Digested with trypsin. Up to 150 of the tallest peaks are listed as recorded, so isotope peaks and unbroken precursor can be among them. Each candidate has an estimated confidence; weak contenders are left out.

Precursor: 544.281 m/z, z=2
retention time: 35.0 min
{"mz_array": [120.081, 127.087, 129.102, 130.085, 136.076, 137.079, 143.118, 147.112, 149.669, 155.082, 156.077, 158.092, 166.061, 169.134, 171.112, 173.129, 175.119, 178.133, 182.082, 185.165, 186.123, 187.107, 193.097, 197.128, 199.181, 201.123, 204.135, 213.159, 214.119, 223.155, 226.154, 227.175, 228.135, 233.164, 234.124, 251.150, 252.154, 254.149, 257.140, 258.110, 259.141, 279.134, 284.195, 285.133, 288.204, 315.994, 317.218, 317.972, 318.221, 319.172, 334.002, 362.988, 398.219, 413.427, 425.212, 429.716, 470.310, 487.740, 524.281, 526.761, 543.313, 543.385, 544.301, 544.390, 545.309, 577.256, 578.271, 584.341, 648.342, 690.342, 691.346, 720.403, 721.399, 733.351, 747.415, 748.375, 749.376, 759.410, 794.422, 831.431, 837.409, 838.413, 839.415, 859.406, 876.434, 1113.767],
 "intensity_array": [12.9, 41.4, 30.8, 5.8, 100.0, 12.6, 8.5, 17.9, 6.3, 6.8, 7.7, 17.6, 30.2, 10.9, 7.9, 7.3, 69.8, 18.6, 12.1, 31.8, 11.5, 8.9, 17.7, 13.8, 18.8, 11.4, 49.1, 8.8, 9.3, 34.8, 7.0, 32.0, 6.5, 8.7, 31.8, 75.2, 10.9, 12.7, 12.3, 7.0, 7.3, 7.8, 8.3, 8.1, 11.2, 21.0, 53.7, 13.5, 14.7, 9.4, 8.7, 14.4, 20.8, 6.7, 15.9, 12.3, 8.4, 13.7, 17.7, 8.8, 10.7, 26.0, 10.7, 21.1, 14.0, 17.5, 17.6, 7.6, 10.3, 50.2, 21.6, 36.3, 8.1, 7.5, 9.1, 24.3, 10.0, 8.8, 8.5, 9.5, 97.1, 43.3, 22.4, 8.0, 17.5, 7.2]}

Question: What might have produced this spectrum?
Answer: LHFIEESGR (0.99)

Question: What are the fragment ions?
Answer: imm. F at 120.081, y1-NH3 at 158.092, y1 at 175.119, a2 at 223.155, b2 at 251.150, b2 isotope at 252.154, y3 at 319.172, b3 at 398.219, y8++ at 487.740, y5 at 577.256, y6 at 690.342, y6 isotope at 691.346, y7 at 837.409, y7 isotope at 838.413, y7 2nd isotope at 839.415

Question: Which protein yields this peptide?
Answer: V-type proton ATPase subunit H (PTSG_08622, F2UK75, Salpingoeca rosetta), residues 61 to 69.

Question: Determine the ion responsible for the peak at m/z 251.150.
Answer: Identity of m/z 251.150: b2 - the first 2 residues (LH), charge 1+.